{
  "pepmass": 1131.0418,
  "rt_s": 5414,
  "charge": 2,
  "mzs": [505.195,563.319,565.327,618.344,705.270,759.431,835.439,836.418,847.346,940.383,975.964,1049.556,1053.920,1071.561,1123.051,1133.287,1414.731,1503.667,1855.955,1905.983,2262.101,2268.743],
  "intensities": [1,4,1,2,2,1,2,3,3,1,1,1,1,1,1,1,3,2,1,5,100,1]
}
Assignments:
ion	m/z
b4	505.20
y6	618.34
b6	705.27
b8	847.35
y13	1414.73
y18	1855.96
Top candidate: M[Oxidation]EEVAEAAPQELDTIALASEK, probability 90%
Modified residues: oxidation on M1 | Chemical formula: C95H157N23O38S | Theoretical neutral mass: 2260.0781 Da | Mass error: -4.0 ppm | Intensity explained: 9% | Backbone bonds with an ion: 5 of 20 | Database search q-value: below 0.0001 | Organism: Homo sapiens | Stretches of unproven order: M1-E3, A5-E6, P9-I15, A16-K21

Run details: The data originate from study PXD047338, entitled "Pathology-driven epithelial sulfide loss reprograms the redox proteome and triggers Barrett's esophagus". The sample was prepared from Homo sapiens. Sample conditions: material: esophageal biopsy. Digestion: trypsin. Instrument of acquisition: timsTOF Pro 2.